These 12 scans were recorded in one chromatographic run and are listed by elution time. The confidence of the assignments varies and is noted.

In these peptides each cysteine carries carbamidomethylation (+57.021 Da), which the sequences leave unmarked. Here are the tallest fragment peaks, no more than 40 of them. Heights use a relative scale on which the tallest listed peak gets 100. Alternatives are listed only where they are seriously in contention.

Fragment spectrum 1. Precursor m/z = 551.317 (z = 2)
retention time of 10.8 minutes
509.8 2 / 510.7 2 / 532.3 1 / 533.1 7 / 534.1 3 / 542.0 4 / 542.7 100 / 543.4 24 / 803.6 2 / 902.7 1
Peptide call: QAVTEANLKK, probability 0.60
Assignments: 542.7 is precursor-H2O++

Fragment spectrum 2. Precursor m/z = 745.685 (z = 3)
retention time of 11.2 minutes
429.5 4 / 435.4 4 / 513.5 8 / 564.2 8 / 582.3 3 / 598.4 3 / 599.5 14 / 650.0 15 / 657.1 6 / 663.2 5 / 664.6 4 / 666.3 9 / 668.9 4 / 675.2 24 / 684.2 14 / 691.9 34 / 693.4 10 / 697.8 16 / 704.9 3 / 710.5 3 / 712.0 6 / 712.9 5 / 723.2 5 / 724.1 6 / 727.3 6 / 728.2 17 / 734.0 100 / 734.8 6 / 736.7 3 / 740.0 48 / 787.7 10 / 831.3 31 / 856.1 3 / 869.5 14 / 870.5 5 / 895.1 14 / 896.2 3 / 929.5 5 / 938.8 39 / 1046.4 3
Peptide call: GSSQSQSSTSTATRPGPAGM(+15.99)APR, probability 0.95
Explained intensity: 52%
Assignments: 740.0 is precursor-H2O+++; 938.8 is y19++; 831.3 is y17++; 675.2 is b14-H2O++ or b14-NH3++; 697.8 is y21+++; 650.0 is y13++; 684.2 is b14++ or y14-H2O++; 869.5 is y9+; 895.1 is y18++; 599.5 is y12++; 693.4 is y14++; 787.7 is y16++; 564.2 is y11++; 513.5 is y10++; 870.5 is y9+ 13C; 435.4 is y9++

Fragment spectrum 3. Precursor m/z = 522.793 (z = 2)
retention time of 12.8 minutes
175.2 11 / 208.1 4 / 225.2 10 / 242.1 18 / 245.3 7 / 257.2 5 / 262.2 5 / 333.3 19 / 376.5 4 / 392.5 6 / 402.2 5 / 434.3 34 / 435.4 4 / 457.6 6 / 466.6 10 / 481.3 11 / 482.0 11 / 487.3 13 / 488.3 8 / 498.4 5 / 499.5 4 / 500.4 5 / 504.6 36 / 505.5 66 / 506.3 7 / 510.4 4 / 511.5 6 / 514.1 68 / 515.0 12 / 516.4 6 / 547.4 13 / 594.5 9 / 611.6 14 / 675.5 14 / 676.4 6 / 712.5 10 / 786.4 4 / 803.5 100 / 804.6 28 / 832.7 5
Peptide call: LQQQITSAR, probability 0.99
Explained intensity: 62%
Assignments: 803.5 is y7+; 514.1 is precursor-H2O++; 434.3 is y4+; 804.6 is y7+ 13C; 333.3 is y3+; 242.1 is b2+; 675.5 is y6+; 611.6 is b5+; 547.4 is y5+; 481.3 is b4-NH3+; 175.2 is y1+; 466.6 is y8++; 712.5 is b6+; 225.2 is b2-NH3+; 676.4 is y6+ 13C; 402.2 is y7++; 498.4 is b4+; 435.4 is y4+ 13C; 786.4 is y7-NH3+

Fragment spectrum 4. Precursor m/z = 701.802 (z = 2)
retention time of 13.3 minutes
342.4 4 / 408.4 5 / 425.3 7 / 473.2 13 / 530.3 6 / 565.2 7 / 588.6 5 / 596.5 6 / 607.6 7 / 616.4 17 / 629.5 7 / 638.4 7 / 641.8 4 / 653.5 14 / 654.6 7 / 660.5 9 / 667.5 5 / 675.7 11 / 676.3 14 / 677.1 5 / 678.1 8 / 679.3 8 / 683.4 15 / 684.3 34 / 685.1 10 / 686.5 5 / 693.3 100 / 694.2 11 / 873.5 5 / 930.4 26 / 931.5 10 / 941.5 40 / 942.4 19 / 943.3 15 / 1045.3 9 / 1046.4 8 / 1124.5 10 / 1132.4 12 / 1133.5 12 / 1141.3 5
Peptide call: GNVSDGYGGGNYSR, probability 0.99
Explained intensity: 25%
Assignments: 930.4 is y9+; 616.4 is y12++; 676.3 is b7-NH3+; 473.2 is b5+; 1132.4 is y11+; 931.5 is y9+ 13C; 1124.5 is b12-NH3+; 1045.3 is y10+; 425.3 is y3+; 530.3 is b6+; 873.5 is y8+

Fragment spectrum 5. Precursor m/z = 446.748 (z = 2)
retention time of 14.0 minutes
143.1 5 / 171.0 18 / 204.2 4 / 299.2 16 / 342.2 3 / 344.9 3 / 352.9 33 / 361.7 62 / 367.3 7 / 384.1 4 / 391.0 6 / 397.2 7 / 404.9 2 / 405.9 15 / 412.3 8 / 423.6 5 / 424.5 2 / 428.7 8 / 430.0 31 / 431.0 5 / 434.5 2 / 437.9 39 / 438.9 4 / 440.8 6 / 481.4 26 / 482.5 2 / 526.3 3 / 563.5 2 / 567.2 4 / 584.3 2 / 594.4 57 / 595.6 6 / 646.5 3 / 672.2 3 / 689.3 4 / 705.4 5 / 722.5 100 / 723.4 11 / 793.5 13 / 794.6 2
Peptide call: VAQINYGK, probability 0.99
Explained intensity: 68%
Assignments: 722.5 is y6+; 361.7 is y6++; 594.4 is y5+; 437.9 is precursor-H2O++; 481.4 is y4+; 299.2 is b3+; 793.5 is y7+; 723.4 is y6+ 13C; 412.3 is b4+; 367.3 is y3+; 595.6 is y5+ 13C; 705.4 is y6-NH3+; 143.1 is a2+; 204.2 is y2+; 526.3 is b5+; 794.6 is y7+ 13C; 482.5 is y4+ 13C

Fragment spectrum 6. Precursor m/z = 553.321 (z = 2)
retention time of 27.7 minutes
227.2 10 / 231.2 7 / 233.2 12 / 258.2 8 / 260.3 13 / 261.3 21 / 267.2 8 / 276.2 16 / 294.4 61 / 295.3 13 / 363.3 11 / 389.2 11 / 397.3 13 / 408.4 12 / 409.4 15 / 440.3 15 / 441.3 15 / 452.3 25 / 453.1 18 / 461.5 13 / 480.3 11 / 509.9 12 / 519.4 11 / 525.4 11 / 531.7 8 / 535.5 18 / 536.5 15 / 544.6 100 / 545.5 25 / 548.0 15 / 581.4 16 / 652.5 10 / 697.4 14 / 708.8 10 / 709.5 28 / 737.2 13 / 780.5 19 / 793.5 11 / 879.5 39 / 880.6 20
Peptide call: LIVAGATAYAR, probability 0.99
Explained intensity: 44%
Assignments: 544.6 is precursor-H2O++; 879.5 is y9+; 709.5 is y7+; 880.6 is y9+ 13C; 780.5 is y8+; 581.4 is y5+; 440.3 is y9++; 409.4 is y3+; 697.4 is b8+; 397.3 is b4+; 480.3 is y4+; 525.4 is b6+; 227.2 is b2+; 652.5 is y6+

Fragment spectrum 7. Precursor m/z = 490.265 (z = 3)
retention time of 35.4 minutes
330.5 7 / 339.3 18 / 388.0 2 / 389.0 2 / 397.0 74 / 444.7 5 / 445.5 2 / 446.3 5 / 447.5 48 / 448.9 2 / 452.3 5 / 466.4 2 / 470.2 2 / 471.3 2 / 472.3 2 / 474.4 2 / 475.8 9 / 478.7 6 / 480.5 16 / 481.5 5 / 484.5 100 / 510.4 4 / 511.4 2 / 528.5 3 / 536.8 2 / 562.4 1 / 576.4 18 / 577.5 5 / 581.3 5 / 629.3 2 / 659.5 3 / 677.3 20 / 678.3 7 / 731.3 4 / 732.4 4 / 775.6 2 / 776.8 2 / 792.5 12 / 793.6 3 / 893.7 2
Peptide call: DPHLITPNALSYK, probability 0.99
Explained intensity: 80%
Assignments: 484.5 is precursor-H2O+++; 397.0 is y7++ or y3+; 447.5 is y8++; 677.3 is b6+ or y12++; 339.3 is b6++ or y6-H2O++; 576.4 is b5+; 480.5 is b9++; 792.5 is y7+; 581.3 is y5+; 577.5 is b5+ 13C; 444.7 is b8++; 510.4 is y4+; 793.6 is y7+ 13C; 536.8 is b10++; 511.4 is y4+ 13C

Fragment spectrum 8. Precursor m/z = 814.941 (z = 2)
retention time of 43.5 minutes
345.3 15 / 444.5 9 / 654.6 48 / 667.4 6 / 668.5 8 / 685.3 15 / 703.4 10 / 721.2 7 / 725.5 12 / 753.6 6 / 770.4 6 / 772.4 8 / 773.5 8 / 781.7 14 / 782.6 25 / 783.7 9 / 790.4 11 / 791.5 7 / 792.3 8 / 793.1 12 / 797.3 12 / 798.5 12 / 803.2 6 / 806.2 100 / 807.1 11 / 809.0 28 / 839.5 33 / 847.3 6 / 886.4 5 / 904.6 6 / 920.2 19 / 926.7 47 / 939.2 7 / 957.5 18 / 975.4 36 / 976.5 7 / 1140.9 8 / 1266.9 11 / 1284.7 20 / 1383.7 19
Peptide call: STWNTLSGGAPLVVAR, probability 0.99
Explained intensity: 74%
Assignments: 806.2 is precursor-H2O++; 654.6 is y6+; 926.7 is y10+; 975.4 is b10+; 839.5 is y9+; 782.6 is y8+; 1284.7 is b13+; 1383.7 is b14+; 957.5 is b10-H2O+; 345.3 is y3+; 685.3 is b6-H2O+; 725.5 is y7+; 790.4 is b7+; 703.4 is b6+; 444.5 is y4+; 783.7 is y8+ 13C; 772.4 is b7-H2O+; 1140.9 is y12+; 791.5 is b7+ 13C; 976.5 is b10+ 13C; 721.2 is y14++; 904.6 is b9+; 847.3 is b8+; 886.4 is b9-H2O+

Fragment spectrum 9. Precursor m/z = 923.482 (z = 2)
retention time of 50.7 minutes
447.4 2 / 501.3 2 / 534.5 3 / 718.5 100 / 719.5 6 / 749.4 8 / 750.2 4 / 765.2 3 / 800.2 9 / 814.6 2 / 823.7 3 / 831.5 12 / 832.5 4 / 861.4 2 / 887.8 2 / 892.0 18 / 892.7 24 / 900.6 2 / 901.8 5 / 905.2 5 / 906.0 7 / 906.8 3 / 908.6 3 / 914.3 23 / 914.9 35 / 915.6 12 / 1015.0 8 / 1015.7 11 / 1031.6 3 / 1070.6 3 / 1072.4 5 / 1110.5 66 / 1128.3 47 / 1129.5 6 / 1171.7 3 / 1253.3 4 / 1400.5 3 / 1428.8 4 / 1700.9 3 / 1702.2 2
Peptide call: (+42.01)-AATTLVSEVTLPSSSGQR, probability 0.90
Explained intensity: 64%
Assignments: 718.5 is y7+; 1110.5 is b11-H2O+; 1128.3 is b11+; 914.9 is precursor-H2O++; 831.5 is y8+; 1015.7 is b10+; 1129.5 is b11+ 13C; 719.5 is y7+ 13C; 832.5 is y8+ 13C; 534.5 is y5+; 1031.6 is y10+; 447.4 is y4+; 814.6 is y8-NH3+

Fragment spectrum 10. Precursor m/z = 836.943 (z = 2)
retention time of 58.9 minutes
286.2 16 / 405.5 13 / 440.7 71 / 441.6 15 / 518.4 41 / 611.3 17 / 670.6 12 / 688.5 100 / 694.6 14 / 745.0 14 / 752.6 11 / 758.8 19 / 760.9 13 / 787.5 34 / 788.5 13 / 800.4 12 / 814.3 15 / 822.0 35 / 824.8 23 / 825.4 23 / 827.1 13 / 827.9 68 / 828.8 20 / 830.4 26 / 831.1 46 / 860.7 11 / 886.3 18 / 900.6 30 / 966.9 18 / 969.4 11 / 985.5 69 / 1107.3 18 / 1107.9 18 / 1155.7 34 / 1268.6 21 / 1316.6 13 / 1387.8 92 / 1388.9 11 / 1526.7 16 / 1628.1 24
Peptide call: WVADSDVIVGILEEK, probability 0.85; alternatively WVADSDVIVGLLEEK, probability 0.10
Explained intensity: 55%
Assignments (best match): 688.5 is y6+; 1387.8 is y13+; 985.5 is b9+; 827.9 is precursor-H2O++; 518.4 is y4+; 1155.7 is b11+; 787.5 is y7+; 900.6 is y8+; 1268.6 is b12+; 886.3 is b8+; 1526.7 is b14+; 286.2 is b2+; 694.6 is y13++; 788.5 is y7+ 13C; 1316.6 is y12+; 405.5 is y3+; 1388.9 is y13+ 13C

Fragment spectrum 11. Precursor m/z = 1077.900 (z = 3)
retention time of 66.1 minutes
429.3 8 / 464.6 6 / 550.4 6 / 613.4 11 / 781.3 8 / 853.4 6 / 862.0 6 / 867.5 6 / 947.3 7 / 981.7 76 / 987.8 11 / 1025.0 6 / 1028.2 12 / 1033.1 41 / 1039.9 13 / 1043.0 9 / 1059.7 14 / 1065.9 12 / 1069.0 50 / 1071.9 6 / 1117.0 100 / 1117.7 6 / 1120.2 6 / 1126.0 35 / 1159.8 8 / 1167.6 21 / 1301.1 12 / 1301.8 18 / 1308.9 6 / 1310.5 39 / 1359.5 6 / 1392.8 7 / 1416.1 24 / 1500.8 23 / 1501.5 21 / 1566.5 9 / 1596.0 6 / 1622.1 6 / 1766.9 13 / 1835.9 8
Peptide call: LATDVIPNYSFGCVNAITGASVPAQGLLGLGR, probability 0.60
Assignments: 1117.0 is b22-H2O++; 981.7 is y10+; 1033.1 is b20++; 1310.5 is y26++; 1126.0 is b22++; 1416.1 is b28++ or y28++; 1500.8 is b30++; 1167.6 is y12+; 1301.1 is y26-H2O++; 613.4 is b6+; 1835.9 is b17+; 862.0 is b16++; 1359.5 is b27++; 867.5 is y9-NH3+

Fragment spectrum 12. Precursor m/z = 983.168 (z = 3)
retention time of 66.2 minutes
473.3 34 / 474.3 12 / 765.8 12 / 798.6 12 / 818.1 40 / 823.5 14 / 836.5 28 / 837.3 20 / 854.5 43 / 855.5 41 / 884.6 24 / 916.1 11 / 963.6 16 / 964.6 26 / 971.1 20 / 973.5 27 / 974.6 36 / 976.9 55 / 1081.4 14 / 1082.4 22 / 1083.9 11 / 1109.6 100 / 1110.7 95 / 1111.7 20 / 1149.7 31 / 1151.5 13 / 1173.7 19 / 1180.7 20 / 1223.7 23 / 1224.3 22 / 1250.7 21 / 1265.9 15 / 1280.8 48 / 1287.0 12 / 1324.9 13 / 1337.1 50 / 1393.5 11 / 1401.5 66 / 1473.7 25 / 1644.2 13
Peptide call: VFSHPDVVAEVPWYGIEQEYTLLQK, probability 0.90
Explained intensity: 27%
Assignments: 1401.5 is b24++; 1337.1 is b23++; 1280.8 is b22++; 884.6 is y14++; 1224.3 is b21++; 1180.7 is b11+; 1173.7 is b20++; 963.6 is b17++; 1081.4 is b10+; 1151.5 is y9+; 1083.9 is y18++

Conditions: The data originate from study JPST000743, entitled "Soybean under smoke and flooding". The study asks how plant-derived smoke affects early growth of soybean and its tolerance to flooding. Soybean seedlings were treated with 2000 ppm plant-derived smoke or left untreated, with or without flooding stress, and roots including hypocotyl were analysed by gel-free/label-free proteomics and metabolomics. Sample conditions: organism: Glycine max. The digest was prepared with trypsin. Instrument used: LTQ Orbitrap. Low-resolution MS/MS; allow 0.5 m/z on fragment masses.